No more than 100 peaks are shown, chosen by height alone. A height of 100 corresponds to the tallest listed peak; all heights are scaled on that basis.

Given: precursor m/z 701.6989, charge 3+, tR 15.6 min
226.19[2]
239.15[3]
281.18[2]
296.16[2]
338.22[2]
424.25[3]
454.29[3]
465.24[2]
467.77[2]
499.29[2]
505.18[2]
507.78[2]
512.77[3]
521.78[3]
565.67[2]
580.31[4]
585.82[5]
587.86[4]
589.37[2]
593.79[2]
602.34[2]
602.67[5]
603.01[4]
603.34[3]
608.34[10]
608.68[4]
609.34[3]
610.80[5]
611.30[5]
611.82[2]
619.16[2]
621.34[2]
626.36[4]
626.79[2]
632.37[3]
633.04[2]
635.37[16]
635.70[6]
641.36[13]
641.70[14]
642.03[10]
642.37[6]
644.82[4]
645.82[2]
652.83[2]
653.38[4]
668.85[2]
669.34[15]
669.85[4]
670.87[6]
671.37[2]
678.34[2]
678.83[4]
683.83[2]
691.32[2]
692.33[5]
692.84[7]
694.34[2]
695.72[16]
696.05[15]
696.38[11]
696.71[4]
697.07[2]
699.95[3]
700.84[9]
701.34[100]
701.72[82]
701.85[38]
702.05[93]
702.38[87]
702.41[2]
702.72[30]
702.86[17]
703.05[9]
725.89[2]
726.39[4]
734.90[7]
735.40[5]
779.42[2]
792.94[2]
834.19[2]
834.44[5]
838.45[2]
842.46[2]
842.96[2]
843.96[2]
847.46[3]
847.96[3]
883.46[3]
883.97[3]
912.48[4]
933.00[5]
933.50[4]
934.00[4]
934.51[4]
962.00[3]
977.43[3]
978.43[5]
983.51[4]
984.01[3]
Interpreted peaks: 635.37 [y5] | 695.72 [parent-H2O+++] | 734.90 [b14++] | 670.87 [b13++] | 834.44 [y7] | 585.82 [b11++] | 933.00 [y17++] | 587.86 [y10++] | 933.50 [y8] | 983.51 [y18++] | 521.78 [b10++] | 883.46 [y16++] | 847.46 [b16++] | 239.15 [b2] | 338.22 [b3] | 465.24 [b9++] | 281.18 [y2]
Best candidate: HTVSGSKCEIKVAQPKEVY [confident]
Formula: C92H151N25O29S
Calculated mass: 2102.0830 Da
Precursor error: -3.9 ppm
Bond coverage: 11 of 18
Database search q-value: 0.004
Protein: Heterogeneous nuclear ribonucleoprotein A/B (HNRNPAB, Q99729)
Residues: 217-235
Protein's organism: Homo sapiens

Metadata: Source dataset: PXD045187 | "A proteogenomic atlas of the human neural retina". The sample originates from Homo sapiens. The sample: material: neural retina; clinical group: healthy (no visual impairment). The sample was digested using chymotrypsin. What were the spectra measured on? timsTOF Pro 2. Fragment tolerance: 0.5 m/z.